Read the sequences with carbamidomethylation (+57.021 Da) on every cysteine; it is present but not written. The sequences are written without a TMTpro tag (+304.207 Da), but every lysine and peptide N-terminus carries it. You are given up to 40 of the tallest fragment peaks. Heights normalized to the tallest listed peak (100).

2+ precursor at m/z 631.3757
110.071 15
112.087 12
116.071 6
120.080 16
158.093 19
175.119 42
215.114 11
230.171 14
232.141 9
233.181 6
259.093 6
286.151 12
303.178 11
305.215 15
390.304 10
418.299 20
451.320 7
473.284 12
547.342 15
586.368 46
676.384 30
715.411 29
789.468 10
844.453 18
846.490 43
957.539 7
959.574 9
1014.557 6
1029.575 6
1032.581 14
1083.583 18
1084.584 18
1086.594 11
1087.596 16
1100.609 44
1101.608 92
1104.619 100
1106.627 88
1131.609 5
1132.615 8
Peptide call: LEELGLAGR (confidence 0.99)
Modifications: only the fixed ones
Mass error: +0.5 ppm
Bonds covered: 8 of 8
Protein match: Protein deacetylase HDAC6 (HDAC6, Q9UBN7)
Protein positions: 514-522
Observed mass: 1260.737 Da
Ions assigned:
- 586.368: y6
- 846.490: b5
- 175.119: y1
- 676.384: b3
- 715.411: y7
- 418.299: b1
- 158.093: y1-NH3
- 844.453: y8
- 305.215: cleaved tag
- 547.342: b2
- 112.087: imm(R-NH3)
- 473.284: y5
- 286.151: y3-NH3
- 215.114: y2-NH3
- 303.178: y3
- 390.304: a1
- 789.468: b4
- 232.141: y2
- 959.574: b6

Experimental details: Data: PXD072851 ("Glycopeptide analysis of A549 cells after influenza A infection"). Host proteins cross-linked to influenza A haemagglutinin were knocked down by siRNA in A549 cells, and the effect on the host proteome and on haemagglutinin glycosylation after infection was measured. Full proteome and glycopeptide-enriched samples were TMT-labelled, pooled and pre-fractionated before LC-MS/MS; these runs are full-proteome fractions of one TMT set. Cells lysed in strong lysis buffer, trypsin digestion, TMT labelling, glycopeptide enrichment with phenylboronic acid beads (glyco proteome), off-line pre-fractionation, nano-LC-MS/MS on Orbitrap (Q Exactive Plus / Exploris 480). Conditions of this sample: organism: Homo sapiens; influenza A virus; strain: A549; material: cells; fraction: F13. Digested with trypsin. Tandem mass spectra were obtained by HCD.